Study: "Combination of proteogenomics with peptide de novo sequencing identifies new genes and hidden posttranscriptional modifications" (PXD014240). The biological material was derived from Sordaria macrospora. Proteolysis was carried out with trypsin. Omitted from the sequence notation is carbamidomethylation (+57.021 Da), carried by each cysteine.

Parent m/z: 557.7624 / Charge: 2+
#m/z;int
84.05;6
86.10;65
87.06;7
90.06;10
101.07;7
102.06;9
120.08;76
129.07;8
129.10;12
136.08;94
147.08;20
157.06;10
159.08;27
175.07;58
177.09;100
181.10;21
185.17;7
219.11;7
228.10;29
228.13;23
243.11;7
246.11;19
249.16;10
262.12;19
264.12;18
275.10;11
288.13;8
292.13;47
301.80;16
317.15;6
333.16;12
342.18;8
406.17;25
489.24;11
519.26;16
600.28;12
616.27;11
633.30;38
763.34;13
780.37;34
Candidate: YQNLNFASSA
Confidence: confident
Modifications: none
Formula: C49H71N13O17
Precursor error: +1.0 ppm
Share of listed intensity explained: 86%
From protein: Glycoside hydrolase family 2 protein (SMACR_00262, A0A8S9A1G0)
Residues: 100-109
Termini: one end was not made by the enzyme
Residues whose order the peaks leave open: Y1-Q2
Matched peaks:
y1	90.06
y2	177.09
y3	264.12
b2	292.13
b3	406.17
b4	519.26
b5	633.30
b6	780.37
y2-H2O	159.08
y3-H2O	246.11
y4-H2O	317.15
b2-NH3	275.10
b5-NH3	616.27
b6-NH3	763.34
internal SS-CO	147.08
internal SS-H2O	157.06
internal SS	175.07
internal FA	219.11
internal NL	228.13
internal QN	243.11
internal NF	262.12
internal NFA	333.16
internal NLN	342.18
internal NLNF	489.24
Q-NH3 immonium	84.05
L/I immonium	86.10
N immonium	87.06
Q immonium	101.07
F immonium	120.08
Y immonium	136.08